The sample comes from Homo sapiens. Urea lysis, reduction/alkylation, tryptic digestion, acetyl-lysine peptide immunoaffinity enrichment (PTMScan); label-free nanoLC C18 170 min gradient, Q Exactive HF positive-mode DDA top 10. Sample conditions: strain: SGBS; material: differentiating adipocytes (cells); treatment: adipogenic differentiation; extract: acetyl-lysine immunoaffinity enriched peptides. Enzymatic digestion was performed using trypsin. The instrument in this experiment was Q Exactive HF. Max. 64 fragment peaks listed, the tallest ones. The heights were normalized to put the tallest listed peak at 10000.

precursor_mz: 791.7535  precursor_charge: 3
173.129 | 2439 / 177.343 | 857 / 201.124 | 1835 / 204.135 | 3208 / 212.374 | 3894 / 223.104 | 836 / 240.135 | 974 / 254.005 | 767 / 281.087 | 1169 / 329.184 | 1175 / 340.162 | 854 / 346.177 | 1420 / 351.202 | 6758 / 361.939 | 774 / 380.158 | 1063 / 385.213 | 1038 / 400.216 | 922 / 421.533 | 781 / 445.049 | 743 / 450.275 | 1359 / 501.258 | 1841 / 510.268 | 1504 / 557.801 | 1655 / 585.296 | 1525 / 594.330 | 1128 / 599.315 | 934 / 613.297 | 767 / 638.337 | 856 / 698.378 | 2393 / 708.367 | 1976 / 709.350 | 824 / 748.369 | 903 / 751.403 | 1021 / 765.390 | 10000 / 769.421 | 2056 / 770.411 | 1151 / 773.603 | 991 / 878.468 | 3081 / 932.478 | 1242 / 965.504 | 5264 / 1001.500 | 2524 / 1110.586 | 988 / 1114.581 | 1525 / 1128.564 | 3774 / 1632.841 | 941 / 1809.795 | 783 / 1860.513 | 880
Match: VTGAAGQIAYSLLYSIGNGSVFGK (confidence 99%)
Mods: none; Matched intensity: 69%; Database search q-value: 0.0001
Peak annotations: {"a(2)": 173.129, "b(2)": 201.124, "y(2)": 204.135, "b(3)-H2O": 240.135, "b(4)": 329.184, "y(7)-NH3++": 346.177, "y(3)": 351.202, "b(5)": 400.216, "y(4)": 450.275, "b(7)": 585.296, "y(6)": 594.330, "b(8)": 698.378, "y(7)": 708.367, "y(8)-NH3": 748.369, "b(9)-H2O": 751.403, "y(8)": 765.390, "b(9)": 769.421, "y(9)": 878.468, "b(10)": 932.478, "y(10)": 965.504, "b(11)-H2O": 1001.500, "b(12)-H2O": 1114.581, "y(11)": 1128.564}